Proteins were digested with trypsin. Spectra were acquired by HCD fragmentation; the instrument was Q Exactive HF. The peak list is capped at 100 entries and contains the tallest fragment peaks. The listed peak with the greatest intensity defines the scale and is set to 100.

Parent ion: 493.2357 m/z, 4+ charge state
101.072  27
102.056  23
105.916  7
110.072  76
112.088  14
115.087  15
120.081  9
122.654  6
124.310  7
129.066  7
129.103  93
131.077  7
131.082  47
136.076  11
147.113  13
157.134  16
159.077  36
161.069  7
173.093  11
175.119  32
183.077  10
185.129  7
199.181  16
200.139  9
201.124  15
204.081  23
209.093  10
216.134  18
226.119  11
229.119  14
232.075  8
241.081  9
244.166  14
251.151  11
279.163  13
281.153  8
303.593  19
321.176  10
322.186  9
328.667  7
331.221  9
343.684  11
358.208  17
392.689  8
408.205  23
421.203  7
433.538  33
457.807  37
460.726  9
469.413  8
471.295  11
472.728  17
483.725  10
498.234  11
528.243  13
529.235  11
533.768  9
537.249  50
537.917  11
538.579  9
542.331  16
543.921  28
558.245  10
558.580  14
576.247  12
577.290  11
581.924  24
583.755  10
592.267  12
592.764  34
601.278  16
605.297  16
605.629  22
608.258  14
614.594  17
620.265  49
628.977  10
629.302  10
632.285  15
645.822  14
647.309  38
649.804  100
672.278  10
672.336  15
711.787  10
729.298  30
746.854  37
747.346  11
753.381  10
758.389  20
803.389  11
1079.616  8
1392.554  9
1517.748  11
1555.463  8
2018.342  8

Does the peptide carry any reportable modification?
No.

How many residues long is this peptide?
It contains 16 residues.

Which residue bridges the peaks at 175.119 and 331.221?
Peak-to-peak difference 156.102; matches arginine (R), residue mass 156.101.

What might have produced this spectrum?
  AKSEQQPQEEEEPERR - very strong, 99%

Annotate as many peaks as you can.
649.80: y10^2+
537.25: y8^2+
592.76: y9-17^2+
433.54: y10^3+
175.12: y1
101.07: Q immonium
408.21: y6^2+
102.06: E immonium
472.73: y7^2+
601.28: y9^2+
672.34: b6
112.09: R-17 immonium
528.24: y8-18^2+
279.16: y4^2+
592.27: y9-18^2+
343.68: y5^2+
200.14: b2
331.22: y2

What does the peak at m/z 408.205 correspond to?
The peak at m/z 408.205 is y6^2+: the last 6 residues (EEPERR), charge 2+.